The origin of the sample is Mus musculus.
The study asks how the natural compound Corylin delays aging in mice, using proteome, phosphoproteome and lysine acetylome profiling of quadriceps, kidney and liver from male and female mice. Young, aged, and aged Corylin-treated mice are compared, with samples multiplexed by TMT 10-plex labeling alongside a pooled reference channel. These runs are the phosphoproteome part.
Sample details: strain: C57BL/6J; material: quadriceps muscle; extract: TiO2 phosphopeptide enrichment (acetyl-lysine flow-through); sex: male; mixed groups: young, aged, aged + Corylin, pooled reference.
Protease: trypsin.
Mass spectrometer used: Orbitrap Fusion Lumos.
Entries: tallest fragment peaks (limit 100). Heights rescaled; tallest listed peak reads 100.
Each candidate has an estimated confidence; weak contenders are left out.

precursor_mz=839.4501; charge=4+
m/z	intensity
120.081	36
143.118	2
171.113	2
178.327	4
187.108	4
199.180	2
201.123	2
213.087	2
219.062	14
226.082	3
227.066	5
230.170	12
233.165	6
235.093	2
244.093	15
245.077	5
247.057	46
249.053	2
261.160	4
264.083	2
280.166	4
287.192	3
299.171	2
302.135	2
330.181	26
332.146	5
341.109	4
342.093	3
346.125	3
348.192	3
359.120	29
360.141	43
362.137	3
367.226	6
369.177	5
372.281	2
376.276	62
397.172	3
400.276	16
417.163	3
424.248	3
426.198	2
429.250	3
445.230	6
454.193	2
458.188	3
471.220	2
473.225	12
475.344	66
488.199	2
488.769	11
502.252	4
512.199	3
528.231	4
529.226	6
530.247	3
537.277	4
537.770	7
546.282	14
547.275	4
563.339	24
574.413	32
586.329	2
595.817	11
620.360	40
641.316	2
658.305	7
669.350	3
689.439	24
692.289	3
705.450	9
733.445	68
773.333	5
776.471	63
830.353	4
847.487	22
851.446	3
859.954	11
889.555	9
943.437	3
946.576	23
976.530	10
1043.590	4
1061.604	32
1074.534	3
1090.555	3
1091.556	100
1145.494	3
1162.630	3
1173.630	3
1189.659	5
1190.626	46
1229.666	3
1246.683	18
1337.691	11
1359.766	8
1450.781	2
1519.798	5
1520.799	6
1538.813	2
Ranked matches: {"[TMT6plex]-GLYGINEDVFLSVPC[Methylthio]ILGQN[Deamidated]GISDVVK[TMT6plex]": "near certain, 98%"}
PTMs: a TMT 6/10/11-plex tag on the N-terminus, methylthio (MMTS) blocking on C15, deamidation on N20 and a TMT 6/10/11-plex tag on K27
Monoisotopic mass: 3353.7657 Da
Error: +1.7 ppm
Explained intensity: 86%
Backbone bonds with an ion: 23 of 26
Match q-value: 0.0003
Protein match: L-lactate dehydrogenase A chain (Ldha, P06151)
Residues: 279-305
Observed mass: 3353.771 Da
Stretches of unproven order: S12-V13, P14-I16
Identified fragments: 376.276 y1, 475.344 y2, 574.413 y3, 689.439 y4, 776.471 y5, 889.555 y6, 946.576 y7, 1061.604 y8, 1189.659 y9, 1246.683 y10, 1359.766 y11, 859.954 y14++, 287.192 b1, 400.276 b2, 563.339 b3, 620.360 b4, 733.445 b5, 847.487 b6, 976.530 b7, 1091.556 b8, 1190.626 b9, 1337.691 b10, 1450.781 b11, 1043.590 y8-H2O, 586.329 y9-H2O++, 1229.666 y10-NH3, 851.446 y14-NH3++, 1074.534 b8-NH3, 1519.798 b12-H2O, 372.281 a2, 705.450 a5, 1162.630 a9, 143.118 int GI-CO, 171.113 int GI, 187.108 int SV, 201.123 int LS, 219.062 int PC[Methylthio]-CO, 226.082 int NE-H2O, 227.066 int ED-H2O, 233.165 int FL-CO, 244.093 int NE, 245.077 int ED, 247.057 int PC[Methylthio], 261.160 int FL, 299.171 int LGQ, 302.135 int SDV, 330.181 int FLS-H2O, 341.109 int NED-H2O, 346.125 int VPC[Methylthio], 348.192 int FLS, 359.120 int NED, 360.141 int PC[Methylthio]I, 458.188 int NEDV, 473.225 int PC[Methylthio]IL, 530.247 int PC[Methylthio]ILG, 658.305 int PC[Methylthio]ILGQ, 120.081 immonium F, 230.170 tag ion, 1520.799 b12-H2O isotope